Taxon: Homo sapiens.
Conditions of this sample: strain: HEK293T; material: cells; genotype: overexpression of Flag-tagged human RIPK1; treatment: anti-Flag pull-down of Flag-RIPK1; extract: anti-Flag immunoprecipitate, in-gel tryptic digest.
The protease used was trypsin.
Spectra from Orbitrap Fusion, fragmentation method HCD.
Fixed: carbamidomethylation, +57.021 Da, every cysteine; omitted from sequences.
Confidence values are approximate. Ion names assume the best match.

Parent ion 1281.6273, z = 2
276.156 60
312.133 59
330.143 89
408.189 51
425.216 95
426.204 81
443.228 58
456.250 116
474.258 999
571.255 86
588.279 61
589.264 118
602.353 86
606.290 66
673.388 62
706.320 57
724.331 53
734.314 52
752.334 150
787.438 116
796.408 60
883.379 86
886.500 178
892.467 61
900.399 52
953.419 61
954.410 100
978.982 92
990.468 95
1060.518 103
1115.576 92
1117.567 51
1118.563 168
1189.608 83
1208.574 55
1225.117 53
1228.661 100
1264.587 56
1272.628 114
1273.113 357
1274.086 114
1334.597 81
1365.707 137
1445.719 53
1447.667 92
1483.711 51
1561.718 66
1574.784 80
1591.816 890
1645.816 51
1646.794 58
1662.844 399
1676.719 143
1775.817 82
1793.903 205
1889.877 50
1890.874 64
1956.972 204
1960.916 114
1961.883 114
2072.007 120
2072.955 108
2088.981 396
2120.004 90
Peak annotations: 276.16 = y2 +EK, 474.26 = y4 +PT, 602.35 = y5 +K, 673.39 = y6 +A, 787.44 = y7 +N, 886.50 = y8 +V, 1115.58 = y10 +ND, 1228.66 = y11 +L, 1365.71 = y12 +H, 1591.82 = y14 +PE, 796.41 = y14^2, 1662.84 = y15 +A, 1793.90 = y16 +M, 1956.97 = y17 +Y, 978.98 = y17^2, 2120.00 = y18 +Y, 1060.52 = y18^2, 330.14 = b4, 443.23 = b5 +L, 606.29 = b6 +Y, 900.40 = b8 +YM, 1334.60 = b12, 1447.67 = b13 +L, 724.33 = b13^2, 1561.72 = b14 +N, 1676.72 = b15 +D, 1775.82 = b16 +V, 1889.88 = b17 +N, 1960.92 = b18 +A, 2088.98 = b19 +K, 1208.57 = b22^2 +PTE, 456.25 = y4-H2O, 1574.78 = y14-NH3, 1645.82 = y15-NH3, 312.13 = b4-H2O, 425.22 = b5-H2O, 426.20 = b5-NH3, 588.28 = b6-H2O, 589.26 = b6-NH3, 752.33 = b7-NH3, 883.38 = b8-NH3, 953.42 = b9-H2O, 954.41 = b9-NH3, 1272.63 = parent-H2O^2, 1273.11 = parent-NH3^2, 706.32 = internal-PEHLND, 1890.87 = b17 iso1
Candidates:
* NGGTLYYMAPEHLNDVNAKPTEK	confident, 99%
Modifications: none
Calculated monoisotopic mass: 2561.2220 Da
Precursor error: +7.0 ppm
Intensity explained: 83%
From protein: Receptor-interacting serine/threonine-protein kinase 1 (RIPK1, Q13546)
Species: Homo sapiens
Neutral mass: 2561.240 Da
Residues the ladder does not order: N1-T4, P10-E11, P20-T21